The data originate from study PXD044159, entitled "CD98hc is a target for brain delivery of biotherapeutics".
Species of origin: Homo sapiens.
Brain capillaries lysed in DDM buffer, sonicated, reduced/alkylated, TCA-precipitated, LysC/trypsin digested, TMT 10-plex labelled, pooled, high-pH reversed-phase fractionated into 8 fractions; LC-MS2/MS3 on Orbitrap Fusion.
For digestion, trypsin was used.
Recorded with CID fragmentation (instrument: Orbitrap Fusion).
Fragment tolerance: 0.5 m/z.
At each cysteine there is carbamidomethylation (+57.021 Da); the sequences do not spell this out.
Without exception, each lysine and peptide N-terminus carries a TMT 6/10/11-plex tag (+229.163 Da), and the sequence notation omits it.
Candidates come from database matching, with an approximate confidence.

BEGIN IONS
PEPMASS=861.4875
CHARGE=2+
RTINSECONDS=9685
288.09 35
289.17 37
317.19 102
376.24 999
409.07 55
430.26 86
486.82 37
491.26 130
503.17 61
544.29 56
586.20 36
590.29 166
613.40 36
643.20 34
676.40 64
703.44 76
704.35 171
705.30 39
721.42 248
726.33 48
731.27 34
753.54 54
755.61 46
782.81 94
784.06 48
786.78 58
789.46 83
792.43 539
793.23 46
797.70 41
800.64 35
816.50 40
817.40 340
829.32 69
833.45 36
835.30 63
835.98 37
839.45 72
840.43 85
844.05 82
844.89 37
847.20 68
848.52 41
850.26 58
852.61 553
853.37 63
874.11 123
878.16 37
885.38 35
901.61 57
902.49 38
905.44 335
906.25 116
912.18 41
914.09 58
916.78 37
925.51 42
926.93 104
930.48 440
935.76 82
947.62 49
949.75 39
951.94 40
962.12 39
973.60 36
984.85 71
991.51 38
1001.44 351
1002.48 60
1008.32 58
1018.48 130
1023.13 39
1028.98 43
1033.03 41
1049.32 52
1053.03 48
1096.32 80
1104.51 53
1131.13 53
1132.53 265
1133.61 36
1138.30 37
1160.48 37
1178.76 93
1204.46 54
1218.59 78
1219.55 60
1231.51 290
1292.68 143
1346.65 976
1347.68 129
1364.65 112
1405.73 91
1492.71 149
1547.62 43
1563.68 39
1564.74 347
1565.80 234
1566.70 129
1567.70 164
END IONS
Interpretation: SLNCIIAMVDK
Reliability: confident
Could also be: n/a
Intensity explained: 61%
Bonds covered: 10 of 10
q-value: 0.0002
Protein match: Inositol polyphosphate 4-phosphatase type II (INPP4B, O15327)
Location: 531-541
Fragment annotation:
| m/z | ion |
|---|---|
| 376.24 | y1 |
| 1346.65 | b10 |
| 852.61 | precursor-18^2 |
| 792.43 | y5 |
| 930.48 | b6 |
| 1001.44 | b7 |
| 817.40 | b5 |
| 905.44 | y6 |
| 1231.51 | b9 |
| 1132.53 | b8 |
| 721.42 | y4 |
| 704.35 | b4 |
| 590.29 | y3 |
| 1292.68 | y9 |
| 491.26 | y2 |
| 1018.48 | y7 |
| 1347.68 | b10 13C |
| 906.25 | y6 13C |
| 317.19 | b1 |
| 1178.76 | y8 |
| 1405.73 | y10 |
| 430.26 | b2 |
| 676.40 | a4 |
| 1002.48 | b7 13C |
| 544.29 | b3 |
| 793.23 | y5 13C |
| 705.30 | b4 13C |
| 289.17 | a1 |
| 1133.61 | b8 13C |